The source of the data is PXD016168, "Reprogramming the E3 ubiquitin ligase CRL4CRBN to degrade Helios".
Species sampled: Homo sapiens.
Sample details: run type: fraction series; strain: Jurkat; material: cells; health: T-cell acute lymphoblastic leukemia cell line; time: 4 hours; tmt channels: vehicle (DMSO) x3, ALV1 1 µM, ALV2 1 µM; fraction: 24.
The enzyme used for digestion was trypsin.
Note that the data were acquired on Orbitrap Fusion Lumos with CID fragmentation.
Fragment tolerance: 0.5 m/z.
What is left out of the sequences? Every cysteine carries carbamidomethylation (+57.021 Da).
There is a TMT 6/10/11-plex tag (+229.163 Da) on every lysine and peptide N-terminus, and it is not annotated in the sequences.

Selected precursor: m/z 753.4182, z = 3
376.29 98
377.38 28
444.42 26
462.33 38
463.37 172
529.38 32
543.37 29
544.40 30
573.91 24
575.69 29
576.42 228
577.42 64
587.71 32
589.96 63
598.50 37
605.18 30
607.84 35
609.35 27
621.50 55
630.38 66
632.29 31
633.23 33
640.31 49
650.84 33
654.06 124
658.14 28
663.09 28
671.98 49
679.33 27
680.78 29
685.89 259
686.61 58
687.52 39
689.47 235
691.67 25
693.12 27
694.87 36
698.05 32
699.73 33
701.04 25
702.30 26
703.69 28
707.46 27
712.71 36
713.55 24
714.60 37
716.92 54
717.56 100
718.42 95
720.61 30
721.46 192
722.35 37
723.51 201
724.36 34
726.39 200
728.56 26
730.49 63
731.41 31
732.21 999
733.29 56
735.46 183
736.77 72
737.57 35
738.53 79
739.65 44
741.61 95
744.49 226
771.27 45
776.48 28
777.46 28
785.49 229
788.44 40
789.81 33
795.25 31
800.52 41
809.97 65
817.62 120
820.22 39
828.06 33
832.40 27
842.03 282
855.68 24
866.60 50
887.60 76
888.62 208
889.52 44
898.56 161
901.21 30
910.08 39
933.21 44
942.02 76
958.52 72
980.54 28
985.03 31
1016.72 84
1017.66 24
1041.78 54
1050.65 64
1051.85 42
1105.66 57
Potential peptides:
  GLECVVAM[Oxidation]HQAQLISK (secure)
Mods: oxidation on M8; Molecular formula: C92[13C]8H170N24[15N]2O28S2; Calculated monoisotopic mass: 2257.2328 Da; Explained intensity: 35%; Backbone bonds with an ion: 11 of 15; Source protein: Eukaryotic translation initiation factor 5 (EIF5, P55010); Organism: Homo sapiens; Cleavage: one end was not made by the enzyme; Stretches of unproven order: G1-E3, C4-V5, Q12-L13
Explained peaks:
mz,ion
376.29,y1
377.38,y1 iso1
463.37,y2
529.38,b3
576.42,y3
685.89,b10^2
689.47,y4 or b4
721.46,b11^2
785.49,y12^2 or b12^2
788.44,b5
817.62,y5
842.03,b13^2
887.60,b6
888.62,y6
889.52,y6 iso1
898.56,b14^2
958.52,b7
1016.72,y7
1017.66,y7 iso1
1105.66,b8